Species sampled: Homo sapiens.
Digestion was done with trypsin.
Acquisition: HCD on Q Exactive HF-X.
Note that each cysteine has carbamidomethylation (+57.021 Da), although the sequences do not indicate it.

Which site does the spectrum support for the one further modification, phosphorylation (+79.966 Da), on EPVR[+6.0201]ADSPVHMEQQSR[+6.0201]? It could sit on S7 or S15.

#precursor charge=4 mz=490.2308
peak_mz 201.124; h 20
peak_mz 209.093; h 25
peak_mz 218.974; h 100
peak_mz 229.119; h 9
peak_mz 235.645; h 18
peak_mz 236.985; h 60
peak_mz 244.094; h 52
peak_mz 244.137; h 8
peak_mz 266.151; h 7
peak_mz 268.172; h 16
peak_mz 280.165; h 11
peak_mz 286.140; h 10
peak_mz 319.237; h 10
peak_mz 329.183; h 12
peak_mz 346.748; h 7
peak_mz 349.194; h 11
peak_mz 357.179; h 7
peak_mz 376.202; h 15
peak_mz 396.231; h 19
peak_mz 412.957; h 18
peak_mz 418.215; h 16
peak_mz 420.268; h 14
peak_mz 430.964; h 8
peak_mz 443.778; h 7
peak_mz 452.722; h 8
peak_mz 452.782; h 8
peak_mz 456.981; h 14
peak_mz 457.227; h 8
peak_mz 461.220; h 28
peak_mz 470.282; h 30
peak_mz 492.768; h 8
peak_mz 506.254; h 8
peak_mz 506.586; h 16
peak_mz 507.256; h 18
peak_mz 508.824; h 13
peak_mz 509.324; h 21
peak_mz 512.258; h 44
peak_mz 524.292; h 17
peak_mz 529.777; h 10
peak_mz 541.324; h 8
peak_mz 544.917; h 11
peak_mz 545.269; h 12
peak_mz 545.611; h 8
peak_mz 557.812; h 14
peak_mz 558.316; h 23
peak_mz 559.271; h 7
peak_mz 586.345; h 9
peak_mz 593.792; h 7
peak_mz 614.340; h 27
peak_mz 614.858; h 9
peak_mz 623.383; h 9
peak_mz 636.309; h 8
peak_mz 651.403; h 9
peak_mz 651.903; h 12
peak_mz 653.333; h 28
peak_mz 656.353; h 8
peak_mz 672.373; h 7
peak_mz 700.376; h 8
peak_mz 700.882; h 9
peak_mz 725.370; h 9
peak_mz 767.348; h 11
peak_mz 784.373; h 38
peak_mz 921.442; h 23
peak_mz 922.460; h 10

The modification resides on S7; written in full, EPVR[+6.0201]ADS[+79.9663]PVHMEQQSR[+6.0201]. The ion evidence from y7^2+ at 461.220, y5 at 653.333 and y6 at 784.373 matches a modified S7 and not a modification on S15.

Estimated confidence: 0.99
Fragment matches: {"b2-H2O": 209.09, "b4-H2O^2+": 235.65, "y2": 268.17, "b5^2+": 280.17, "internal-R[+6.0201]AD": 349.19, "y3": 396.23, "y7^2+": 461.22, "b4-H2O": 470.28, "y4": 524.29, "b5-H2O": 541.32, "y13^3+": 544.92, "y10-H3PO4^2+": 593.79, "y5-NH3": 636.31, "y5": 653.33, "b6-H2O": 656.35, "y6-NH3": 767.35, "y6": 784.37, "y7": 921.44}